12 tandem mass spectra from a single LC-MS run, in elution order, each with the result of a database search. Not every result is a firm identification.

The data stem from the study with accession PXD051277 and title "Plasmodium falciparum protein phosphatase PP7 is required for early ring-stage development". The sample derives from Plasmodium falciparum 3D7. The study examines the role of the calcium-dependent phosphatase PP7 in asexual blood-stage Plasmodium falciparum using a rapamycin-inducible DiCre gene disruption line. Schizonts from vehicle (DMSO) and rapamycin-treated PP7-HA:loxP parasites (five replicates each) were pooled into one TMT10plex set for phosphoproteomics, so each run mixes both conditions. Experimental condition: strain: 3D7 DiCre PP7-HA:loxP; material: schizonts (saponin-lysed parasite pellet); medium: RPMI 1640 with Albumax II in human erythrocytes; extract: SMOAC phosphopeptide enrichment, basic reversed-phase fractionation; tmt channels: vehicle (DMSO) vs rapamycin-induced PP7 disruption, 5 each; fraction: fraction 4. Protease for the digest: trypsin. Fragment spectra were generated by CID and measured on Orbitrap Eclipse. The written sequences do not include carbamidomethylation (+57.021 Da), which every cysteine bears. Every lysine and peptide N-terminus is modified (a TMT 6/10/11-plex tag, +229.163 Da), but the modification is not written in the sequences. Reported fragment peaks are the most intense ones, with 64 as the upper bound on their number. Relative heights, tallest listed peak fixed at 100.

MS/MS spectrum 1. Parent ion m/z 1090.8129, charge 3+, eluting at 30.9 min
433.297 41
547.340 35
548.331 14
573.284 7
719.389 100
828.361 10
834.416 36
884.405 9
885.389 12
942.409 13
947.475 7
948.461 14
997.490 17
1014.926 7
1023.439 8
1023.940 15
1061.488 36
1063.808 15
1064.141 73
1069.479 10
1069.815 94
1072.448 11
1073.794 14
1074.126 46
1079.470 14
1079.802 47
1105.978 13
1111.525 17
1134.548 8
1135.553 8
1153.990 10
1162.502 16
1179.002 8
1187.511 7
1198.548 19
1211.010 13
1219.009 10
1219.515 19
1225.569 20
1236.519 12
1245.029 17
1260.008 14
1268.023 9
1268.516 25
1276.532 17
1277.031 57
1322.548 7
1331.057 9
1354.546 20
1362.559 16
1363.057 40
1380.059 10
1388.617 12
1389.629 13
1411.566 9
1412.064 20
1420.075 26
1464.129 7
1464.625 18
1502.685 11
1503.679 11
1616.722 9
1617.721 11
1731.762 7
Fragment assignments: y5 at 719.389 | y2 at 433.297 | b21^2 M+1 at 1363.057 | y6 at 834.416 | b7 at 1061.488 | y3 at 547.340 | b19-17^2 M+1 at 1268.516 | y9 at 1225.569 | b18^2 M+1 at 1219.515 | b8 at 1198.548 | b7-64 at 997.490 | y8 at 1111.525 | b19^2 at 1276.532 | b21^2 at 1362.559 | b15^2 M+1 at 1023.940 | y7 at 948.461 | y10 M+1 at 1389.629 | y10 at 1388.617 | y12 M+1 at 1617.721 | y11 M+1 at 1503.679 | y11 at 1502.685 | b18^2 at 1219.009 | prec-64^3 at 1069.479 | b19-17^2 at 1268.023 | y12 at 1616.722 | b6-64 at 884.405 | b8-64 M+1 at 1135.553 | b15^2 at 1023.439 | b8-64 at 1134.548 | b15-17^2 at 1014.926 | b3 at 573.284
Candidate sequences:
1. DNNM(ox)NNIHNNNNNNYNYNN(deam)GDNGK	0.99
Calculated monoisotopic mass: 3269.4182 Da
Backbone bonds with an ion: 13 of 23
Source protein: Uncharacterized protein (PF3D7_0704300, A0A143ZVW7)
Taxon: Plasmodium falciparum
Residues the ladder does not order: D1-N3, M4-I7, G20-D21, G23-K24

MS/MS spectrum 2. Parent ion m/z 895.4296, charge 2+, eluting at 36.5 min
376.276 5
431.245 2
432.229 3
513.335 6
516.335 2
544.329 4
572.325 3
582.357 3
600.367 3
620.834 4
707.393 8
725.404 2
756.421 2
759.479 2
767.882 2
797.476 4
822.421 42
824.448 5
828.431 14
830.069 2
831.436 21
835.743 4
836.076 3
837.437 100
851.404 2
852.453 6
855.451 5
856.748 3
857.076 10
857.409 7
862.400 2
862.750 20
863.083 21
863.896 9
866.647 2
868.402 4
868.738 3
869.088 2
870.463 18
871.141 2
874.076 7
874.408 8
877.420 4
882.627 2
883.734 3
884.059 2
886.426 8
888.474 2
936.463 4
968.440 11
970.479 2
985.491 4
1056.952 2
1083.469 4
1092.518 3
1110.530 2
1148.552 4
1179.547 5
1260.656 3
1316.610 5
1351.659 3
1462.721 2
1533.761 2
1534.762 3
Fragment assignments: b5 at 822.421 | y6-98 at 870.463 | y6 at 968.440 | prec-18^2 at 886.426 | b4 at 707.393 | y2 at 513.335 | y1 at 376.276 | b10-98 at 1316.610 | b9-98 at 1179.547 | y7-98 at 985.491 | b6 at 936.463 | y8-98 at 1148.552 | b3 at 544.329 | y7 at 1083.469 | y3 at 600.367 | y3-18 at 582.357 | b8-98 at 1092.518 | y5-98 at 756.421 | a3 at 516.335 | b2 at 431.245
Candidate sequences:
1. SNIYN(deam)NSS(ph)SHK	0.85
2. anything else	0.15
Calculated monoisotopic mass: 1788.8449 Da
Backbone bonds with an ion: 8 of 10
Source protein: Uncharacterized protein (PF3D7_0822900, Q8IB63)
Taxon: Plasmodium falciparum
Residues the ladder does not order: S1-N2, S7-S8

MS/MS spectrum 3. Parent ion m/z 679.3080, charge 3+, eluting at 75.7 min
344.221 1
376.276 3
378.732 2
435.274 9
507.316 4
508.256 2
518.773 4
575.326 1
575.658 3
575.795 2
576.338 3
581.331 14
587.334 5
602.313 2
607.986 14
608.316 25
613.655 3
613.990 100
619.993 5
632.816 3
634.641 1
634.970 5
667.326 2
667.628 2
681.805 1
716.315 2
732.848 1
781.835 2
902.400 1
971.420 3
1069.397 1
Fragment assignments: b6-98^2 at 435.274 | y2 at 507.316 | b7-98^2 at 518.773 | y1 at 376.276 | y6-98 at 971.420 | y3-98 at 576.338 | b9-98^2 at 632.816 | b8-98^2 at 575.795 | b10-98^2 at 716.315 | b11-98^2 at 781.835 | b5-98^2 at 378.732 | b4^2 at 344.221 | y5 at 902.400 | b9^2 at 681.805 | y6 at 1069.397
Candidate sequences:
1. TLSRS(ph)LS(ph)NNS(ph)MK	0.80
2. TLS(ph)RSLS(ph)NNS(ph)MK	0.10
3. T(ph)LSRSLS(ph)NNS(ph)MK	0.10
Source protein: Rhoptry surface protein CERLI1 (CERLI1, O96188)
Taxon: Plasmodium falciparum

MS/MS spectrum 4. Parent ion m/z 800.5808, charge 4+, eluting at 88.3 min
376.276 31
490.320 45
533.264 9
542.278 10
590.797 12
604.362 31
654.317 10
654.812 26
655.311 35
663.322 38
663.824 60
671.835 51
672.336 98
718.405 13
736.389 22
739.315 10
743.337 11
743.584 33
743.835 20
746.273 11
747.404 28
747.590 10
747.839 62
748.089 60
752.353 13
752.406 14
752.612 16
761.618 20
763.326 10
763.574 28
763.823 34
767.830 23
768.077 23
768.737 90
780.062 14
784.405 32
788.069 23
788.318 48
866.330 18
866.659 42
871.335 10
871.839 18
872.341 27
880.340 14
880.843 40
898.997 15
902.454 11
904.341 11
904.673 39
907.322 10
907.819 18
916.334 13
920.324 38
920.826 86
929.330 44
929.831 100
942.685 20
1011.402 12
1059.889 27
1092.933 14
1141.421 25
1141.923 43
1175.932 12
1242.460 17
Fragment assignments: nothing assigned
Candidate sequences: unknown

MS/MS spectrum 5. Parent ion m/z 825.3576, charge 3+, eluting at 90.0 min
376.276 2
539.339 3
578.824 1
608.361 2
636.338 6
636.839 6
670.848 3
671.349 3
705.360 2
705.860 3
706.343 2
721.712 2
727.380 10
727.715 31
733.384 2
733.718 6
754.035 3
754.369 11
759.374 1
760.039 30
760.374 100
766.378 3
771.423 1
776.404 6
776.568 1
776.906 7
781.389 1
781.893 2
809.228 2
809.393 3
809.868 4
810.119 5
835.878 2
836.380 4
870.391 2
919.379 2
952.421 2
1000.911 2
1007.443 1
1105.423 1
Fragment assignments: b6^2 M+1 at 636.839 | b6^2 at 636.338 | b9-98^2 M+1 at 836.380 | y2 at 539.339 | b7-98^2 M+1 at 671.349 | b7-98^2 at 670.848 | y1 at 376.276 | y3-98 at 608.361 | b9-98^2 at 835.878 | b10-98^2 at 919.379 | y3 at 706.343 | b11-98^2 at 1000.911 | y4-98 at 771.423 | y6-98 at 1105.423 | b5^2 at 578.824
Candidate sequences:
1. EYYNKDS(ph)S(ph)YS(ph)YK	0.90
Calculated monoisotopic mass: 2473.0501 Da
Backbone bonds with an ion: 5 of 11
Source protein: Uncharacterized protein (PF3D7_0923400, Q8I2S2)
Taxon: Plasmodium falciparum
Residues the ladder does not order: E1-K5, S7-Y9

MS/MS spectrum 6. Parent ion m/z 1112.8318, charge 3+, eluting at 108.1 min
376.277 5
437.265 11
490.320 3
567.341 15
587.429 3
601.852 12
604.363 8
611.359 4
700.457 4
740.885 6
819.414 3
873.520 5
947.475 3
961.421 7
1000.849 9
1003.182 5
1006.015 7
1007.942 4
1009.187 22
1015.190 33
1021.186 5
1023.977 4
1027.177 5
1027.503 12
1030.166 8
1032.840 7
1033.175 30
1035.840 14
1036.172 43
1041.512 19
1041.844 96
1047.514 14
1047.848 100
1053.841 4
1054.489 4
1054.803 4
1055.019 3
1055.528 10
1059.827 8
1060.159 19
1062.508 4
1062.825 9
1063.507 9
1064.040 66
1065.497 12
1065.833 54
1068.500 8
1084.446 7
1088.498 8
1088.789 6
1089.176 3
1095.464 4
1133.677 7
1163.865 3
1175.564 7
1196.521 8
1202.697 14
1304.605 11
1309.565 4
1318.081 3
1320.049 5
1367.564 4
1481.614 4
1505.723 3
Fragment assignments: b6^2 at 567.341 | b7-98 at 1202.697 | b7-98^2 at 601.852 | y9 at 1304.605 | b4^2 at 437.265 | y3 at 604.363 | b6 at 1133.677 | y8 at 1175.564 | b9-98^2 at 740.885 | y1 at 376.277 | b4 at 873.520 | b18^2 at 1309.565 | b13-18^2 at 1007.942 | b1 at 587.429 | y6 at 947.475 | y2 at 490.320 | b19-98^2 at 1318.081
Candidate sequences:
1. KGNDLFS(ph)PT(ph)SSS(ph)IENNNNDNNK	0.30
2. KGNDLFS(ph)PT(ph)SS(ph)SIENNNNDNNK	0.20
3. KGNDLFS(ph)PT(ph)S(ph)SSIENNNNDNNK	0.20
4. KGNDLFS(ph)PTSS(ph)S(ph)IENNNNDNNK	0.05
5. anything else	0.25

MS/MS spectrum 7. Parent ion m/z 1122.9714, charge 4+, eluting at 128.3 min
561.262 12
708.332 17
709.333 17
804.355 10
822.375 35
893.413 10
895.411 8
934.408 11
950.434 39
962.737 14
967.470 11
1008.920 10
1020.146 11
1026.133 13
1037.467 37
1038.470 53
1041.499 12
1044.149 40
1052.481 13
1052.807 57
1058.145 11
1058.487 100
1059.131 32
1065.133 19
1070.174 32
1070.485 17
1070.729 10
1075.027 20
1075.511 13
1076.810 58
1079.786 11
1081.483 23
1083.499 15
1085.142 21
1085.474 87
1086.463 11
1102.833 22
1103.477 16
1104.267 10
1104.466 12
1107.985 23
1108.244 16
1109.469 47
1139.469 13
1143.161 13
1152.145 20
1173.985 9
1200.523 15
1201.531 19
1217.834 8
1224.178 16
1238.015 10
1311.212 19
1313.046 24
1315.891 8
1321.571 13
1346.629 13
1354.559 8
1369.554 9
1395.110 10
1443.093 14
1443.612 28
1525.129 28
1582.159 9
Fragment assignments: y8 at 950.434 | y9 at 1037.467 | y6 at 822.375 | b7 at 1443.612 | y10 M+1 at 1201.531 | y5 at 708.332 | y10 at 1200.523 | y4 at 561.262 | y7 at 893.413 | b17-17^2 at 1238.015 | b16-17^2 at 1173.985
Candidate sequences:
1. QS(ph)S(ph)VKS(ph)QNNASGENFSQMNFYNQYSGANFEQER	0.15
2. QS(ph)S(ph)VKSQNNAS(ph)GENFSQMNFYNQYSGANFEQER	0.10
3. QS(ph)SVKS(ph)QNNAS(ph)GENFSQMNFYNQYSGANFEQER	0.10
4. QS(ph)S(ph)VKSQNNASGENFS(ph)QMNFYNQYSGANFEQER	0.10
5. anything else	0.55

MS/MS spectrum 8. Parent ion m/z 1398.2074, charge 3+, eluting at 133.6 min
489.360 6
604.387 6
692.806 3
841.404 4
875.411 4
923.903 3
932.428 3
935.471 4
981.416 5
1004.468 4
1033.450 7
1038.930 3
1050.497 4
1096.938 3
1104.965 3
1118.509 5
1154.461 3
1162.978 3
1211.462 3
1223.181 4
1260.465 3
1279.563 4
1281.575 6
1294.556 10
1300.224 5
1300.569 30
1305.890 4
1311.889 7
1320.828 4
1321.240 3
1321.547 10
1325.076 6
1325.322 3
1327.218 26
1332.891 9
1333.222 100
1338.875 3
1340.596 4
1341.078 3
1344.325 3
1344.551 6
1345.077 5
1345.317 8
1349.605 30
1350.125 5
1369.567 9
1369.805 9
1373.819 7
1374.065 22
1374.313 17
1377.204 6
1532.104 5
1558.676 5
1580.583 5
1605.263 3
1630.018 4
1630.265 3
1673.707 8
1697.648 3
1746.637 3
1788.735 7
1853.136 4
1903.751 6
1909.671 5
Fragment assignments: b11 at 1673.707 | y6 at 1033.450 | b12 at 1788.735 | y2 at 489.360 | b8 at 1281.575 | b13 at 1903.751 | y3 at 604.387 | b10 at 1558.676 | b23^2 at 1580.583 | y14-98^2 at 981.416 | b7 at 1118.509 | b6 at 1004.468 | y7-98 at 1050.497 | b5 at 841.404 | y6-98 at 935.471 | y9^2 at 692.806 | y15-98^2 at 1038.930 | y13-98^2 at 923.903 | y18^2 at 1260.465 | y18-98^2 at 1211.462
Candidate sequences:
1. GYNYNYNYNYDDDDDDS(ph)S(ph)IIHVDS(ph)M(ox)DDLK	0.95
Calculated monoisotopic mass: 4191.5937 Da
Backbone bonds with an ion: 12 of 28
Source protein: Malaria antigen (PF3D7_1325400, Q8IE65)
Taxon: Plasmodium falciparum
Residues the ladder does not order: G1-N5, N9-Y10, D14-I20, H21-D23, S24-D26, L28-K29

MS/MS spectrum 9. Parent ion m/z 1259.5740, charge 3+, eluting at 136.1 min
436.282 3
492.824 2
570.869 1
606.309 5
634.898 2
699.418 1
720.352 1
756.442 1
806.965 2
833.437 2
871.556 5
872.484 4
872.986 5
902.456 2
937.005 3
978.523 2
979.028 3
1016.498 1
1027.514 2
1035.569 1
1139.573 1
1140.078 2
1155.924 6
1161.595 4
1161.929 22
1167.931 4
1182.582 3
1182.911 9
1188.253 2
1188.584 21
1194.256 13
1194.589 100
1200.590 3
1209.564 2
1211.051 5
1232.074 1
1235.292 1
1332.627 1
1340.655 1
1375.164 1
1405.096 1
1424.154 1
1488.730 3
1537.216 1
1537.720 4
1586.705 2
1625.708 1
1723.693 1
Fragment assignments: b3 at 606.309 | y5 at 871.556 | y13^2 M+1 at 872.986 | y24-98^2 M+1 at 1537.720 | y13^2 at 872.484 | y5^2 at 436.282 | y15-98^2 M+1 at 979.028 | y14^2 at 937.005 | y6^2 at 492.824 | y12^2 at 806.965 | b6-98 at 902.456 | y17-17^2 M+1 at 1140.078 | y15-98^2 at 978.523 | b5 at 833.437 | y15^2 at 1027.514 | y9^2 at 634.898 | b4 at 720.352 | y10^2 at 699.418 | y11^2 at 756.442 | b7-98 at 1016.498 | y8^2 at 570.869 | y24-98^2 at 1537.216 | b12-98 at 1625.708 | b12 at 1723.693 | y17-17^2 at 1139.573
Candidate sequences:
1. NFDNLS(ph)NSNS(ph)QIT(ph)EMTNEQGVIPLREK	0.50
2. NFDNLS(ph)NS(ph)NSQIT(ph)EMTNEQGVIPLREK	0.30
3. NFDNLSNS(ph)NS(ph)QIT(ph)EMTNEQGVIPLREK	0.15
Source protein: ethanolamine kinase (PF3D7_1124600, Q8IIB7)
Taxon: Plasmodium falciparum

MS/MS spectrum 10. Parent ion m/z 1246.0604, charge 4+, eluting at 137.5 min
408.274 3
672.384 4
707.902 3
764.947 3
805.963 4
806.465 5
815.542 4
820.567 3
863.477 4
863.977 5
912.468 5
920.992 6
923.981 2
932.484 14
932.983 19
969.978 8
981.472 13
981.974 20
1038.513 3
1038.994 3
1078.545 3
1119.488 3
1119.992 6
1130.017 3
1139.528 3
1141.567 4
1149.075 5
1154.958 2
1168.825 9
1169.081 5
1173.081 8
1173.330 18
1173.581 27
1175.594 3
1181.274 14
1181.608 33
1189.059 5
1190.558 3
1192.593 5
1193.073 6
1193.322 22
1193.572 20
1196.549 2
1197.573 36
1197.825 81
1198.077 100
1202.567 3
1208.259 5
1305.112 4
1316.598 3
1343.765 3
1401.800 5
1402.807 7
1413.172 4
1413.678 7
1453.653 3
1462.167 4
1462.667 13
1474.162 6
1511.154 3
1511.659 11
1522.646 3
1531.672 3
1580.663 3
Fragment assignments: y12^2 M+1 at 981.974 | y12-98^2 M+1 at 932.983 | y12-98^2 at 932.484 | y12^2 at 981.472 | b13^2 at 969.978 | b13-98^2 at 920.992 | b12^2 at 912.468 | b12-98^2 M+1 at 863.977 | b11-98^2 M+1 at 806.465 | b8^2 at 672.384 | b11-98^2 at 805.963 | b12-98^2 at 863.477 | b3 at 815.542 | b3^2 at 408.274 | b9^2 at 707.902 | y13^2 at 1038.994 | b8 at 1343.765 | y15-18^2 at 1130.017 | b18-98^2 at 1190.558 | b16-98^2 at 1078.545 | y3 at 820.567
Candidate sequences:
1. LKDEGNVEALT(ph)DDGEEGS(ph)INEADPYSDYFSS(ph)DSKK	0.40
2. LKDEGNVEALT(ph)DDGEEGS(ph)INEADPYSDYFS(ph)SDSKK	0.30
3. LKDEGNVEALT(ph)DDGEEGS(ph)INEADPYS(ph)DYFSSDSKK	0.10
4. LKDEGNVEALT(ph)DDGEEGS(ph)INEADPYSDYFSSDS(ph)KK	0.05
Source protein: P-type Ca(2+) transporter (serca, E1CC12)
Taxon: Plasmodium falciparum

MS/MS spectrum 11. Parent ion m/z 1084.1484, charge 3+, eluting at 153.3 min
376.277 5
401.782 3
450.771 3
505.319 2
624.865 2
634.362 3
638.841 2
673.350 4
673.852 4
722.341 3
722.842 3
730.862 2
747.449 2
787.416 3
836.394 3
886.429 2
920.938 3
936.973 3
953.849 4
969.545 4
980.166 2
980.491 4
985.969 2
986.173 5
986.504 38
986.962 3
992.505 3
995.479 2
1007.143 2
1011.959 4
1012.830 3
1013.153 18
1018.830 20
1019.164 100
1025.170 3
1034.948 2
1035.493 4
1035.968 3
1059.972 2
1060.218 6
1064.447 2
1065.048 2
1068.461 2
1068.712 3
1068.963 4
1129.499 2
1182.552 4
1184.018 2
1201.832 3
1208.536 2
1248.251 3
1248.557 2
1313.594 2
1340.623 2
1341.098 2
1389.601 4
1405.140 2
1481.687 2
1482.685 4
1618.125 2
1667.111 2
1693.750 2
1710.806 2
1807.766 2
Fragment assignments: y1 at 376.277 | y7-98^2 M+1 at 673.852 | b7-98 at 969.545 | y7-98^2 at 673.350 | b8 at 1182.552 | y3^2 at 450.771 | y9^2 at 836.394 | y3-98^2 at 401.782 | y7^2 M+1 at 722.842 | y7^2 at 722.341 | y12-98^2 at 985.969 | b9 at 1313.594 | b13 at 1807.766 | b11-98 at 1481.687 | y8-98^2 at 730.862 | y6^2 at 638.841 | y12^2 at 1034.948
Candidate sequences:
1. DSLLES(ph)IDMS(ph)VLDS(ph)NFDS(ph)KK	0.35
2. DS(ph)LLESIDMS(ph)VLDS(ph)NFDS(ph)KK	0.25
3. DS(ph)ILESIDMS(ph)VLDS(ph)NFDS(ph)KK	0.25
4. anything else	0.15

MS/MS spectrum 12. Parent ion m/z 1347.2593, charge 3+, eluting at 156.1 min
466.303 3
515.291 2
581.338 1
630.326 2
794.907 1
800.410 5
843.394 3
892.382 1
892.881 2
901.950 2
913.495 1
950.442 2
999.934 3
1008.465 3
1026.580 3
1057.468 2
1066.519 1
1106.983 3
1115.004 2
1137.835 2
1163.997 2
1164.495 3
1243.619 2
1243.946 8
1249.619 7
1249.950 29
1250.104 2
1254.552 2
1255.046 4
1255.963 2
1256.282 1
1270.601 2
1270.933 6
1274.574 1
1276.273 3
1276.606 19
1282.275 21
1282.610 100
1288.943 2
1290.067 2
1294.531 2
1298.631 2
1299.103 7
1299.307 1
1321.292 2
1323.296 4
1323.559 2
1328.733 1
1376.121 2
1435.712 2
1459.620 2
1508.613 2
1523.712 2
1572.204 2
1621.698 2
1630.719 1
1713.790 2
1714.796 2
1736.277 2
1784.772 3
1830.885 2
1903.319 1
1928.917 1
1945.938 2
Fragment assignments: b5 at 800.410 | y10-98^2 at 843.394 | y15^2 M+1 at 1164.495 | b7 at 1026.580 | y4-98^2 at 466.303 | y4^2 at 515.291 | y10^2 M+1 at 892.881 | y12-98^2 at 950.442 | b10 at 1435.712 | b12 M+1 at 1714.796 | y17-17^2 at 1294.531 | y15^2 at 1163.997 | y15-98^2 at 1115.004 | b12 at 1713.790 | b6 at 913.495 | y10^2 at 892.382
Candidate sequences:
1. NNLNDLLS(ph)LEYDDVDVDS(ph)NEDNDKS(ph)EK	0.85
2. anything else	0.15
Calculated monoisotopic mass: 4038.7518 Da
Backbone bonds with an ion: 7 of 26
Source protein: Uncharacterized protein (PF3D7_1354900, Q8IDF2)
Taxon: Plasmodium falciparum
Residues the ladder does not order: N1-D5, S8-E10, Y11-D12, D13-D17, S18-D23, K24-K27